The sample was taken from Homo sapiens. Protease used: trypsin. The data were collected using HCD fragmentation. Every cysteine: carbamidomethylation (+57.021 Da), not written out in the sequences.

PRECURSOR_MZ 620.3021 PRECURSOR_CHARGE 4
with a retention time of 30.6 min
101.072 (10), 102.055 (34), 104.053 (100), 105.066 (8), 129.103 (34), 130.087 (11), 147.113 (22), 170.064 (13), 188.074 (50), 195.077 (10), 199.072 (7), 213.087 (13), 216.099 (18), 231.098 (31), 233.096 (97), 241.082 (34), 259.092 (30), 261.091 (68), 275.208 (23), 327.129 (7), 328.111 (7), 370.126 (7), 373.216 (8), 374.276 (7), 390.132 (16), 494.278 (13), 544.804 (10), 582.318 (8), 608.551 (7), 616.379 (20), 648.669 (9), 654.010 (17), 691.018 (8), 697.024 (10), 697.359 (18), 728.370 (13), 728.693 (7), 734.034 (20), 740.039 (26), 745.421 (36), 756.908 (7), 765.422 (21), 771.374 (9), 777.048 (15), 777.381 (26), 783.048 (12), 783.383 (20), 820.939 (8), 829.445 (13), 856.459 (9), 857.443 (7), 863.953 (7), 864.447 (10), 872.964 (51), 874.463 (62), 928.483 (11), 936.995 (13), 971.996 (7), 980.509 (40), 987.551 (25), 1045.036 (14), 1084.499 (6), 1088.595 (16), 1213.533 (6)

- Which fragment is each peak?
  y1 = 147.113; y2 = 275.208; y3 = 374.276; y5 = 616.379; y6 = 745.421; y6++ = 373.216; y7 = 874.463; y8 = 987.551; y8++ = 494.278; y9 = 1088.595; y9++ = 544.804; y13++ = 765.422; y14++ = 829.445; y15++ = 872.964; y15+++ = 582.318; y16++ = 936.995; y17++ = 980.509; y17+++ = 654.010; y18++ = 1045.036; y18+++ = 697.024; y19+++ = 740.039; y20+++ = 783.048; b2 = 261.091; b3 = 390.132; y1-H2O = 129.103; y1-NH3 = 130.087; y7-H2O = 856.459; y7-NH3 = 857.443; y13-NH3++ = 756.908; y14-NH3++ = 820.939; y15-H2O++ = 863.953; y15-NH3++ = 864.447; y16-NH3++ = 928.483; y17-NH3++ = 971.996; a2 = 233.096; int SQ = 216.099; int EE-CO = 231.098; int EE-H2O = 241.082; int EE = 259.092; Q immonium = 101.072; E immonium = 102.055; M immonium = 104.053; y18+++ isotope = 697.359; y20+++ isotope = 783.383

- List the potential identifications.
  MEEESQSQGRDLTLEENQVKK
Probability: 99%
Alternatives: none found

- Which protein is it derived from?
  Structural maintenance of chromosomes protein 1A (SMC1A, Q14683), residues 354 to 374.

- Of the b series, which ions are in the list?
  b2 and b3.

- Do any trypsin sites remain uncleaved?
  The chain stayed uncut after R10 and K20, which makes 2.